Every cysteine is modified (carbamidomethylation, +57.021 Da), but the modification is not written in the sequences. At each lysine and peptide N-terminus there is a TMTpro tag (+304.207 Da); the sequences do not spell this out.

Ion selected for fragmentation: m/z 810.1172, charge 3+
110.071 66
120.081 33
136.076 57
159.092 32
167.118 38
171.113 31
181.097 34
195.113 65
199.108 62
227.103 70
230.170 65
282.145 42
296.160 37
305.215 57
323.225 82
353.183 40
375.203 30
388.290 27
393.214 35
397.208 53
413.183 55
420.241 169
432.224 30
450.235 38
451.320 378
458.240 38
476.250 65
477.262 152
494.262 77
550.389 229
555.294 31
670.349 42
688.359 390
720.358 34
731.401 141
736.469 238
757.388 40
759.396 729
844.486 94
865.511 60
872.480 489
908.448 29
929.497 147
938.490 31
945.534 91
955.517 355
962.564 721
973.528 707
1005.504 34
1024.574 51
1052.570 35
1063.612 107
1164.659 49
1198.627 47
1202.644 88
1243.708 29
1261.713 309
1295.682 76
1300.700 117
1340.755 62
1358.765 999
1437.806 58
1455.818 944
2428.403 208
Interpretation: DGPNALTPPPTTPEWVK
Confidence in the match: 99%
Modifications: only the fixed ones; Chemical formula: C99[13C]14H176N22[15N]4O32; Precursor error: +0.1 ppm; Measured neutral mass: 2427.330 Da; Residues whose order the peaks leave open: P3-N4
Interpreted peaks:
mz,ion
159.092,imm(W)
167.118,internal-PP-CO
171.113,internal-TP-CO
181.097,internal-TP-H2O
195.113,internal-PP
199.108,internal-TP
227.103,internal-PE
296.160,internal-TPP
305.215,cleaved tag
393.214,internal-TPPP
397.208,internal-PPTT
413.183,internal-PEW
420.241,b1
451.320,y1
477.262,b2
494.262,internal-PPPTT
550.389,y2
670.349,b4-H2O
688.359,b4
731.401,a5
736.469,y3
759.396,b5
844.486,a6
865.511,y4
872.480,b6
945.534,y5-NH3
955.517,b7-H2O
962.564,y5
973.528,b7
1052.570,b8-H2O
1063.612,y6
1164.659,y7
1243.708,y8-H2O
1261.713,y8
1340.755,y9-H2O
1358.765,y9
1437.806,y10-H2O
1455.818,y10

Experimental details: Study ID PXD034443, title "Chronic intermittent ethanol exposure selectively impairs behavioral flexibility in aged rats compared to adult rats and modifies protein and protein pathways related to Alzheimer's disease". Biological source: Rattus norvegicus. Experimental condition: material: hippocampus; time: young adult (8 weeks old at start); tmt mix: ethanol gavage and water gavage rats; fraction: 5. The enzyme used for digestion was trypsin. Recorded on Q Exactive HF.